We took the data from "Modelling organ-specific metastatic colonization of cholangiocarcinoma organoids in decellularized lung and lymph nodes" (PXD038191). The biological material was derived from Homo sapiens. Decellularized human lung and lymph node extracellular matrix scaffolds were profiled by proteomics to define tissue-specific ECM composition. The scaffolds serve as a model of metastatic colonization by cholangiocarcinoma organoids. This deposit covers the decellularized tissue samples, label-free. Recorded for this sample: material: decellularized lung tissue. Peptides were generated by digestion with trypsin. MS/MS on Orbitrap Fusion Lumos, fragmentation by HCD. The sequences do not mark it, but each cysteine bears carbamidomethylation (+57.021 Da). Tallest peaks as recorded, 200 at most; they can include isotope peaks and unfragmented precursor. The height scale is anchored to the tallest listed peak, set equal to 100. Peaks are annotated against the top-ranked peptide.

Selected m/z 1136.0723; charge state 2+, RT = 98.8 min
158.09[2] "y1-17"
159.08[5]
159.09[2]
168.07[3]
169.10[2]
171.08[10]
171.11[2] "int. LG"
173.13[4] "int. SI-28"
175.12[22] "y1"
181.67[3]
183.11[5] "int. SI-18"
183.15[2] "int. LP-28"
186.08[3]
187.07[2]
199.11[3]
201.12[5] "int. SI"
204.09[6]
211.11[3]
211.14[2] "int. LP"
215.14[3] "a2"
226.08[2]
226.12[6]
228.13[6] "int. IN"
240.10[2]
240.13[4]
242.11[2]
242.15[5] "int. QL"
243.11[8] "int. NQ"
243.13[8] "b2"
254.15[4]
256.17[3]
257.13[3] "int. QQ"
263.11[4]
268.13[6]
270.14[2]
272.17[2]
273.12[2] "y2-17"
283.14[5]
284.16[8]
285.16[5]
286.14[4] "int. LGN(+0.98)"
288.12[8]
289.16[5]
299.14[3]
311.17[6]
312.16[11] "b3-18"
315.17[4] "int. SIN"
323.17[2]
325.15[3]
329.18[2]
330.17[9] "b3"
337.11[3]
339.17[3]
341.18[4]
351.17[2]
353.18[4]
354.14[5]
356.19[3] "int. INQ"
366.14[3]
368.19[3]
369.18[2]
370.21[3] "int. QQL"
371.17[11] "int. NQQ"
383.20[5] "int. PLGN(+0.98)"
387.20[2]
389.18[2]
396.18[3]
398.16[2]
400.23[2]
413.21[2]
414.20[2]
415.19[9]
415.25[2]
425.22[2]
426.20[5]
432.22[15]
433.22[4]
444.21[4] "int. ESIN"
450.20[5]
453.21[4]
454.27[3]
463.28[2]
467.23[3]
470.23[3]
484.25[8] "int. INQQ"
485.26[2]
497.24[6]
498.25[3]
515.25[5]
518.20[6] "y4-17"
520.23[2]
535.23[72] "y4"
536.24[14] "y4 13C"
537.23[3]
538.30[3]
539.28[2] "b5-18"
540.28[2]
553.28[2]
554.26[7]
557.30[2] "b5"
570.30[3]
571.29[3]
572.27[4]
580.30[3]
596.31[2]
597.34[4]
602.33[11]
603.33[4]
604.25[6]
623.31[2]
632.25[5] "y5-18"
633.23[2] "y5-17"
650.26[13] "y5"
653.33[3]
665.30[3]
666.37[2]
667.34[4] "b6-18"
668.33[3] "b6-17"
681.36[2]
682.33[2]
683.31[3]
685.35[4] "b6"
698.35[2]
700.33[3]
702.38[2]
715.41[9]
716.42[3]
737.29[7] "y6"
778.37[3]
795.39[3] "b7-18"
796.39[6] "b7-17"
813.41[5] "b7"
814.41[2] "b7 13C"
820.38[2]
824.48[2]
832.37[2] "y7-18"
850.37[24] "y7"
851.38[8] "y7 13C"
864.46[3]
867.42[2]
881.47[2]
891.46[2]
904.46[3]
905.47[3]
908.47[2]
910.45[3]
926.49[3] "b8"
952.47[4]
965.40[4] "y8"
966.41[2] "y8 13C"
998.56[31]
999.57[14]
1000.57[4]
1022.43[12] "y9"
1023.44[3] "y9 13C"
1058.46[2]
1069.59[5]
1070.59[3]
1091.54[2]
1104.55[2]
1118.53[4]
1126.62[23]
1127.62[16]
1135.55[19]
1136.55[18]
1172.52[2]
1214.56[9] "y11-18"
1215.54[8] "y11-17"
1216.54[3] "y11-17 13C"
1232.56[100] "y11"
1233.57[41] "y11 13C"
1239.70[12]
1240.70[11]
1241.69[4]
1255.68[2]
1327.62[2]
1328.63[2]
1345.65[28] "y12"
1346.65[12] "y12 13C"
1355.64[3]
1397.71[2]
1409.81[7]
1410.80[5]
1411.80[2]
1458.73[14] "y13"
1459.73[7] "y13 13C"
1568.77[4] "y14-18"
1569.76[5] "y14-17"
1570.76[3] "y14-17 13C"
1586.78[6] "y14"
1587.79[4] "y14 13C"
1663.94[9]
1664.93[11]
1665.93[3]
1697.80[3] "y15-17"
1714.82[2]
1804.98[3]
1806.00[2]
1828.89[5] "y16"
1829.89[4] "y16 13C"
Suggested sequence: IESINQQLLPLGN(+0.98)ISDNMDR
Reliability: 0.99
Formula: C95H159N27O35S | Calculated mass: 2270.1213 Da | Matched intensity: 50% | Bond coverage: 15 of 19 | Protein match: Laminin subunit alpha-3 (LAMA3, Q16787) | Protein positions: 2353-2372 | Organism: Homo sapiens